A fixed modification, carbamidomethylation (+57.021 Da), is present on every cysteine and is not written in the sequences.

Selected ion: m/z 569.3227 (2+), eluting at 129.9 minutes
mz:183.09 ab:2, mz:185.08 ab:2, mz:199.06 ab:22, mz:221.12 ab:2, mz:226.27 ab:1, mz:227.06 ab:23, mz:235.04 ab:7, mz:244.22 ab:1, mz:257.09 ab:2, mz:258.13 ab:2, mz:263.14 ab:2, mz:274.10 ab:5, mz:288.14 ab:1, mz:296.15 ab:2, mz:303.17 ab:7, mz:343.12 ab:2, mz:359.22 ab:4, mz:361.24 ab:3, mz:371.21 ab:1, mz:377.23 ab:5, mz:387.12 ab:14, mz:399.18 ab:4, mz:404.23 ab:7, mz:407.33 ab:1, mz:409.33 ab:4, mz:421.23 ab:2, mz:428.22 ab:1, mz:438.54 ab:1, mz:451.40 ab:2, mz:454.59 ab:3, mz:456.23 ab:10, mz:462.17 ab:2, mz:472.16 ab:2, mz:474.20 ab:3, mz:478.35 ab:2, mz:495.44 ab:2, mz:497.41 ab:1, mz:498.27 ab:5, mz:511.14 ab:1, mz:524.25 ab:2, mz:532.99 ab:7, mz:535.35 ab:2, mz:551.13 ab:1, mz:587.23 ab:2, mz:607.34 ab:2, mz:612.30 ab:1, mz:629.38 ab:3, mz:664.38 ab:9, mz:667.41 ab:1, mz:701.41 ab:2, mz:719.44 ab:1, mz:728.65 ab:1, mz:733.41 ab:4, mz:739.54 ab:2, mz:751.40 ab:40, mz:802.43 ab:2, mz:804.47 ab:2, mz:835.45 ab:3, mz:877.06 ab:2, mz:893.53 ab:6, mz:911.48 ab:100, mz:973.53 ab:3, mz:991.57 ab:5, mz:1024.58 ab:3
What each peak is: 303.17 -> y3 +GVK | 404.23 -> y4 +T | 664.38 -> y6 +IF | 751.40 -> y7 +S | 911.48 -> y8 +C | 1024.58 -> y9 +L | 227.06 -> b2 +IL | 387.12 -> b3 +C | 474.20 -> b4 +S | 587.23 -> b5 +I | 835.45 -> b7 +FT | 991.57 -> b9 +GV | 733.41 -> y7-H2O | 893.53 -> y8-H2O | 456.23 -> b4-H2O | 973.53 -> b9-H2O | 199.06 -> a2 | 359.22 -> a3
Suggested sequence: ILCSIFTGVK
Confidence: very strong, 99%
Also possible: none
Modified residues: only the fixed ones
Mass error: +3.9 ppm
Bonds covered: 8 of 9
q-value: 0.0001
Neutral mass: 1136.631 Da

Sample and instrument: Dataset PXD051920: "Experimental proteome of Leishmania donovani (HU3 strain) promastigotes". The sample derives from Leishmania donovani. Deep proteome profiling of Leishmania donovani HU3 promastigotes used for proteogenomic re-annotation of the genome, including new protein-coding genes, N-terminal extensions and post-translational modifications. A single cultured sample was digested by different procedures (S-Trap or in-gel, trypsin or chymotrypsin) and analysed by LC-MS/MS; there are no experimental groups. Conditions of this sample: strain: HU3; material: promastigote cells; time: mid-logarithmic growth phase; medium: RPMI with 10% fetal bovine serum and hemin. The peptides result from digestion with trypsin. The mass spectrometer was LTQ Orbitrap Velos. Fragment masses are of low resolution, good to about 0.5 m/z.